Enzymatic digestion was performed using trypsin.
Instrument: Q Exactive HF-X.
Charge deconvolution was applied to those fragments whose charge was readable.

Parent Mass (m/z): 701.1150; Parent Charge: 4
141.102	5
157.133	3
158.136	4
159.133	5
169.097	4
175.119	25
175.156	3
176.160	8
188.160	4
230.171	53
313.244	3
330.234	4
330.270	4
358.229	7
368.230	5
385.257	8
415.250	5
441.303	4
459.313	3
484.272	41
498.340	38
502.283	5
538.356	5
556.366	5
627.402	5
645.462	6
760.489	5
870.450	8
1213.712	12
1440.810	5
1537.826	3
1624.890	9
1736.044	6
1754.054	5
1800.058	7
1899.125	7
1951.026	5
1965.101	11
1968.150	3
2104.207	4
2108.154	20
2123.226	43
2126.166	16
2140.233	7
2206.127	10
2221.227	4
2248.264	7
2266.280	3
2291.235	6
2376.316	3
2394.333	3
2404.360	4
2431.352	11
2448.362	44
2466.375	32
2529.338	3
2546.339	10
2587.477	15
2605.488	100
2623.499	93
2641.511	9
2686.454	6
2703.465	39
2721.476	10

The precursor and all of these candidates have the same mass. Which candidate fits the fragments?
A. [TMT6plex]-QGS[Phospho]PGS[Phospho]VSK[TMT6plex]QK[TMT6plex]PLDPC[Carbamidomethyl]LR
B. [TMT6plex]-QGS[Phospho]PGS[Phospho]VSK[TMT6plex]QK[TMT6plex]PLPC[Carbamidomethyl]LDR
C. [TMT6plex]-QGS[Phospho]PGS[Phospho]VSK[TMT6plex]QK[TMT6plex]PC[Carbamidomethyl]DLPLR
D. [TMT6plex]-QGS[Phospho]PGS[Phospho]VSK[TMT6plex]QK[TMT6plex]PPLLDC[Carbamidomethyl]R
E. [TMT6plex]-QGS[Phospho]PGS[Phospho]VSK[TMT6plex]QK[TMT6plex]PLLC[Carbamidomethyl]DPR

[TMT6plex]-QGS[Phospho]PGS[Phospho]VSK[TMT6plex]QK[TMT6plex]PC[Carbamidomethyl]DLPLR (C). b and y ions that find a matching peak: 6 for A, 6 for B, 8 for C, 6 for D and 6 for E.

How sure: 95%
Labelled peaks: 230.171 is intact tag | 484.272 is b3-H3PO4 | 498.340 is y4 | 175.119 is y1 | 2206.127 is b14-H3PO4 | 870.450 is y7 | 385.257 is y3 | 358.229 is b1 | 1899.125 is y12 | 1800.058 is y11 | 415.250 is b2 | 368.230 is y3-NH3 | 330.234 is a1 | 1968.150 is y13-H3PO4 | 2529.338 is b17-H3PO4